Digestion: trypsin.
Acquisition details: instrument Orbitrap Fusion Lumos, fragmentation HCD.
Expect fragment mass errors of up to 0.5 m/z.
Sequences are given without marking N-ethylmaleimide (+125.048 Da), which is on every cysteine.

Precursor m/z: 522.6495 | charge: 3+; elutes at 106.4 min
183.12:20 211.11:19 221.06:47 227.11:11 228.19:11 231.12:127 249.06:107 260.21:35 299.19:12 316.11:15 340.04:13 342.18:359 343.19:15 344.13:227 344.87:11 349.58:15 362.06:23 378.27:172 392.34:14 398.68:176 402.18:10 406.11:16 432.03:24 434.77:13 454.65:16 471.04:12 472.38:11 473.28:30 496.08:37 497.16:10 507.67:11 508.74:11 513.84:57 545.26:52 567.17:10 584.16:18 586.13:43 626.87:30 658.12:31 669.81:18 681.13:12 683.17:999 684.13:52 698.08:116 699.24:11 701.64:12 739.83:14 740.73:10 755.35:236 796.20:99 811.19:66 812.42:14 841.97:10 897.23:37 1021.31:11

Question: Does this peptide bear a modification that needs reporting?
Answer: The answer is no.

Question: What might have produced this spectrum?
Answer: KALAGGVTLGLAIEPR (fairly confident, 95%)

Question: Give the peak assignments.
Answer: 221.06 is b5 2+, 378.27 is y7 2+, 496.08 is y4-H2O, 497.16 is y4-H2O 13C, 513.84 is y4, 698.08 is y6 or b8, 755.35 is y7, 811.19 is b9

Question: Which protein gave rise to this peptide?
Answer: Actin filament-associated protein 1 (Afap1, Q80YS6), residues 646 to 661.

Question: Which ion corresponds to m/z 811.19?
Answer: That's b9 at m/z 811.19, in other words the first 9 residues (KALAGGVTL), charge 1+.

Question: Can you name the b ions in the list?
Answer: b5 and b9.